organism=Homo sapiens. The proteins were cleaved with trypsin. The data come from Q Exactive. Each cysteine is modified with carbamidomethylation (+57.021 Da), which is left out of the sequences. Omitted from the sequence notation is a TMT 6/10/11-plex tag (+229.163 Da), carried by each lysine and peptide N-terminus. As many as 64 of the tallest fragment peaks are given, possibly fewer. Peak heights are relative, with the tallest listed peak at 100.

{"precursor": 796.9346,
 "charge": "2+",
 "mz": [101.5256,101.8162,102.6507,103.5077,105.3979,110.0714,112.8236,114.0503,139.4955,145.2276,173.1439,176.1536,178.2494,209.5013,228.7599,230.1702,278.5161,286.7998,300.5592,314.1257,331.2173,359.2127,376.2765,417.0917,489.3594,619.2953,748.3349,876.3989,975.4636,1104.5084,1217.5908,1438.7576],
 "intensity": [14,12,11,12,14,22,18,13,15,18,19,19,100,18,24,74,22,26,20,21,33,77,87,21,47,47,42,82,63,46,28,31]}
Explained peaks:
y1: 376.2765
y2: 489.3594
b1: 359.2127
b3: 619.2953
b4: 748.3349
b5: 876.3989
b6: 975.4636
b7: 1104.5084
b8: 1217.5908
a1: 331.2173
tag ion: 230.1702
Candidate peptides:
* EMEEQVEIK (confident, 99%)
Modifications: only the fixed ones; Mass error: +0.8 ppm; Matched intensity: 57%; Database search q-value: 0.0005; From protein: Ecotropic viral integration site 5 protein homolog (EVI5, O60447); Protein positions: 422-430; Observed mass: 1591.855 Da; Order taken from the database: M2-E3